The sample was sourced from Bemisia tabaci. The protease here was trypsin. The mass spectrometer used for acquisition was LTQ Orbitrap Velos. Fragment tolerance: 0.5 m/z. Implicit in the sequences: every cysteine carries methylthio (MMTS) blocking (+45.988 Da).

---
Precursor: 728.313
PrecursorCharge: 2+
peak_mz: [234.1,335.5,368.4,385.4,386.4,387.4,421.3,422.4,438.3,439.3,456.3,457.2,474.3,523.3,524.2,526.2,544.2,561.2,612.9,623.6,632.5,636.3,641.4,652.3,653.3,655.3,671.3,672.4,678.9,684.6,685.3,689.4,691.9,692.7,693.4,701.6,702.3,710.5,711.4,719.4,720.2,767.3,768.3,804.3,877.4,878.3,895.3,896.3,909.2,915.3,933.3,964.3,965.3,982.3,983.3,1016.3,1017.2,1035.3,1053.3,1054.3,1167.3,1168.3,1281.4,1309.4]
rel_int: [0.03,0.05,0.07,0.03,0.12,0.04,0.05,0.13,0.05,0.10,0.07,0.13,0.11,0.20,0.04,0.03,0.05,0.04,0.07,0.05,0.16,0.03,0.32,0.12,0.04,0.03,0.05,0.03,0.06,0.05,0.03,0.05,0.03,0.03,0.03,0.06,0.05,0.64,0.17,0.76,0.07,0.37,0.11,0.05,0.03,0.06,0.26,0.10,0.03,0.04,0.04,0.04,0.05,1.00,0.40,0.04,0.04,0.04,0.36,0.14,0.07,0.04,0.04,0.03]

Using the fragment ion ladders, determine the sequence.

Precursor m/z = 728.313, charge = 2+, neutral mass = 1454.611 Da.

Take water plus a proton (19.018) as the start and read the y series from the C-terminus:
y2 234.1: +215.1 = a gap that may be K/Q + S, or N + T (this step gives no order)
y4 422.4: +188.3 = a gap that may be G + M, or S + T (this step gives no order)
y5 523.3: +100.9 = T
y6 652.3: +129.0 = E
y7 767.3: +115.0 = D
y8 895.3: +128.0 = K/Q
y9 982.3: +87.0 = S
y10 1053.3: +71.0 = A
y11 1167.3: +114.0 = N
What remains between the final y ion and the whole peptide (MH+)? 288.3 = a gap of unknown composition

The b-ion series, read from the N-terminus, with a start of 1.007 (one proton):
b? 474.3: +473.3 = a gap of unknown composition
b? 561.2: +86.9 = S
b? 689.4: +128.2 = K/Q
b? 804.3: +114.9 = D
b? 933.3: +129.0 = E
b? 1309.4: +376.1 = a gap of unknown composition
What remains between the final b ion and the whole peptide (MH+, less water)? 128.2 = K/Q

The complement of y 234.1 lies 86.9 from b 1309.4: S

Result: (288.3 Da)NAS(K/Q)DET(188.3 Da)S(K/Q), incomplete where a mass is shown.

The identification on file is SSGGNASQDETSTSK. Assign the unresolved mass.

288.3 Da is SSGG, whose residues add up to 288.107.
188.3 Da is ST, whose residues add up to 188.080.
The whole peptide comes to 1454.612 Da, against 1454.611 measured.

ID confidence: 0.99
Peak annotations: 982.3 y9 | 719.4 prec-H2O++ | 983.3 y9 isotope | 767.3 y7 | 1053.3 y10 | 641.4 y13++ | 895.3 y8 | 523.3 y5 | 632.5 y13-H2O++ | 1054.3 y10 isotope | 422.4 y4 | 457.2 b6-NH3 | 652.3 y6 | 474.3 b6 | 768.3 y7 isotope | 439.3 y8-H2O++ | 896.3 y8 isotope | 612.9 y12++ | 456.3 b6-H2O | 1167.3 y11 | 878.3 y8-NH3 | 544.2 b7-NH3 | 804.3 b9 | 689.4 b8 | 965.3 y9-NH3 | 671.3 b8-H2O | 933.3 b10 | 964.3 y9-H2O | 1168.3 y11 isotope | 561.2 b7 | 524.2 y5 isotope | 1016.3 b11-H2O | 653.3 y6 isotope | 915.3 b10-H2O | 234.1 y2 | 877.4 y8-H2O | 1309.4 b14